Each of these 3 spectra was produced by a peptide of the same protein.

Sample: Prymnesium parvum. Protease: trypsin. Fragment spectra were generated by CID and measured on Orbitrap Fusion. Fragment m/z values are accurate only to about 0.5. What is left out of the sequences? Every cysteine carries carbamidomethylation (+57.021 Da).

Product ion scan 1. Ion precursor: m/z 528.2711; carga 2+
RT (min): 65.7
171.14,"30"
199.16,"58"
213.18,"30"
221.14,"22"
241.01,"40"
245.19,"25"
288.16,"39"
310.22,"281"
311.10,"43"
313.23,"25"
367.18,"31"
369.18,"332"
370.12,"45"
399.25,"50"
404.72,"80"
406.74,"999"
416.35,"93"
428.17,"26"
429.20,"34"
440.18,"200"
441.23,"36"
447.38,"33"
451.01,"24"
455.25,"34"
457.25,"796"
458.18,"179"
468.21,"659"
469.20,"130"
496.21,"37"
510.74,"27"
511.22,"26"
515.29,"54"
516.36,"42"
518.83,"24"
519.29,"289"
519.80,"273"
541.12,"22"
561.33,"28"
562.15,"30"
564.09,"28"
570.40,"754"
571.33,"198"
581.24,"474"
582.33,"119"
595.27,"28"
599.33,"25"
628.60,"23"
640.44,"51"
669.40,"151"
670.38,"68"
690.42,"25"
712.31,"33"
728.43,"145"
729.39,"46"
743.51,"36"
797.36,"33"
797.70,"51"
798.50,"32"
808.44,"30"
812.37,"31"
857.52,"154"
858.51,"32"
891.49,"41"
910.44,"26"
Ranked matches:
1. EEQVLFYK, confident
Ion assignments:
  310.22 y2
  457.25 y3
  570.40 y4
  669.40 y5
  399.25 y6^2
  599.33 b5
  440.18 y3-NH3
  369.18 b3-H2O
  468.21 b4-H2O
  581.24 b5-H2O
  728.43 b6-H2O
  891.49 b7-H2O
  519.29 parent-H2O^2
  441.23 y3-NH3+i
  458.18 y3+i
  571.33 y4+i
  670.38 y5+i

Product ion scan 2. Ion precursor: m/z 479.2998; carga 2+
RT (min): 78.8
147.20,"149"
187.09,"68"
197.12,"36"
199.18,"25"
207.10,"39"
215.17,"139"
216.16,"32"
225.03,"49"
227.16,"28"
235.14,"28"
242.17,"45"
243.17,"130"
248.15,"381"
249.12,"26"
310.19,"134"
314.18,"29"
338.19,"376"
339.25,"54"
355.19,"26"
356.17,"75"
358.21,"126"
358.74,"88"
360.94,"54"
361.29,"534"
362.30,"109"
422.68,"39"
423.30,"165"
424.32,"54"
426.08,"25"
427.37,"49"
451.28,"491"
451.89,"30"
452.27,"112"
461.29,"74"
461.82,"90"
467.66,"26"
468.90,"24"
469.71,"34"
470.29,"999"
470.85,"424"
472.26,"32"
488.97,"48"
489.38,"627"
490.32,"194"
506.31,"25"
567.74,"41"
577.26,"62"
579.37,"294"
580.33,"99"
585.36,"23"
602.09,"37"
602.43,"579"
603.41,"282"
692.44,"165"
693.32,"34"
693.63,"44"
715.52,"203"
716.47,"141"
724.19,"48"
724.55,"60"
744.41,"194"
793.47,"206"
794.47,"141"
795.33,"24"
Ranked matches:
1. ELILQLTK, confident
Ion assignments:
  147.20 y1
  248.15 y2
  361.29 y3
  489.38 y4
  602.43 y5
  715.52 y6
  358.21 y6^2
  243.17 b2
  356.17 b3
  585.36 y5-NH3
  338.19 b3-H2O
  451.28 b4-H2O
  579.37 b5-H2O
  692.44 b6-H2O
  793.47 b7-H2O
  215.17 a2
  470.29 parent-H2O^2
  362.30 y3+i
  490.32 y4+i
  603.41 y5+i
  693.32 b6-H2O+i

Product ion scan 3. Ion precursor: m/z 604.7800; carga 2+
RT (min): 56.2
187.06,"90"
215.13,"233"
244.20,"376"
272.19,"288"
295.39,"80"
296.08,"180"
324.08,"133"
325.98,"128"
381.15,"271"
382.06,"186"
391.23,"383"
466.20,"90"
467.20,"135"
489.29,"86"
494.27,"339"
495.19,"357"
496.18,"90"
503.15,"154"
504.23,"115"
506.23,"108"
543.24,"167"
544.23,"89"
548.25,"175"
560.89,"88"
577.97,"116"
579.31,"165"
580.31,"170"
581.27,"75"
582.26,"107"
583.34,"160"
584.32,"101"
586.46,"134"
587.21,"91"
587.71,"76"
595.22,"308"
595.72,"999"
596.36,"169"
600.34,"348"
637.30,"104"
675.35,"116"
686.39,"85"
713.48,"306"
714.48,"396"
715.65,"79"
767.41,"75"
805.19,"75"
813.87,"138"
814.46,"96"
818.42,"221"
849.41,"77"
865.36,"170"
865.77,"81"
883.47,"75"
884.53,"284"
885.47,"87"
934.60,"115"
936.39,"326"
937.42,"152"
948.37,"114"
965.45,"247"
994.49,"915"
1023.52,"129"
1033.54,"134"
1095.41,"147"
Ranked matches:
1. ITENNMDFPK, confident
Ion assignments:
  244.20 y2
  391.23 y3
  506.23 y4
  637.30 y5
  865.36 y7
  994.49 y8
  1095.41 y9
  548.25 y9^2
  215.13 b2
  818.42 b7
  965.45 b8
  489.29 y4-NH3
  686.39 b6-NH3
  948.37 b8-NH3
  675.35 a6
  595.72 parent-H2O^2

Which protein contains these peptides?
Non-specific serine/threonine protein kinase (AB1Y20_017446, A0AB34JP50).

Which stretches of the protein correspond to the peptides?
EEQVLFYK (387-394), ITENNMDFPK (395-404), ELILQLTK (416-423).

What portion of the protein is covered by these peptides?
Out of 512 residues, 26; that is 5%.